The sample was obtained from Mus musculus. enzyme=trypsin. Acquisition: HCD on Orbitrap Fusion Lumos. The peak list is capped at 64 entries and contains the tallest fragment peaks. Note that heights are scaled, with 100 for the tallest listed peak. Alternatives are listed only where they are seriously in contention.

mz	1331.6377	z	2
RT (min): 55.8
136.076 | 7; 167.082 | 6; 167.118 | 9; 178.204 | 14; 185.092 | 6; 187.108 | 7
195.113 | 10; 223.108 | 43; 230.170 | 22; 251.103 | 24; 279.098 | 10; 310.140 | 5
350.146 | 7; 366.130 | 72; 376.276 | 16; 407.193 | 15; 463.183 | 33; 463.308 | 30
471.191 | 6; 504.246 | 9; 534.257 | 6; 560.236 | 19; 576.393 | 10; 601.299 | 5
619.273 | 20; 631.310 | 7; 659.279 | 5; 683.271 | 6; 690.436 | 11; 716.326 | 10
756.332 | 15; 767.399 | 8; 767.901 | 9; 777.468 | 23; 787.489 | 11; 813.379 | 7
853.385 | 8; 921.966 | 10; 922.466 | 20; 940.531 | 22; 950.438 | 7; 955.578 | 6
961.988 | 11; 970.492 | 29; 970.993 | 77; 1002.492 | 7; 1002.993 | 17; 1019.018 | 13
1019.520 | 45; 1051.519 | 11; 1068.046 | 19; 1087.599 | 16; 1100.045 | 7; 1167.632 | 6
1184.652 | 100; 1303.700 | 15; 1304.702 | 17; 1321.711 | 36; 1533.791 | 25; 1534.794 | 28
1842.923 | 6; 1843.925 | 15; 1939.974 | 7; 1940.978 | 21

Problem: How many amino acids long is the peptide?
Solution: A total of 21 residues.

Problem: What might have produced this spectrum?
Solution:
1) SYDVPPPPM(ox)EPDHPFYSNISK(tmt) (0.95)

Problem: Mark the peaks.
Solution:
136.076	imm Y
167.118	PP-CO internal
195.113	PP internal
223.108	a2
230.170	whole tag
251.103	b2
279.098	YD internal
350.146	PDH internal
366.130	b3
376.276	y1
463.308	y2
471.191	PPM(ox)E internal
576.393	y3
683.271	PPM(ox)EPD internal
690.436	y4
767.399	y11^2
767.901	y11^2 iso1
777.468	y5
940.531	y6
970.492	y15-CH4SO^2
1002.492	y15^2
1087.599	y7
1167.632	y8-NH3
1184.652	y8
1303.700	y9-H2O
1304.702	y9-H2O iso1
1321.711	y9
1533.791	y11
1534.794	y11 iso1
1842.923	y14-CH4SO
1939.974	y15-CH4SO

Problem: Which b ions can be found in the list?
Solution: b2 and b3.

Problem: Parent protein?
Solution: Phosphoglycerate mutase 1 (Pgam1, Q9DBJ1), residues 118 to 138.

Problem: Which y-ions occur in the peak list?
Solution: y1, y2, y3, y4, y5, y6, y7, y8, y9, y11 and y15.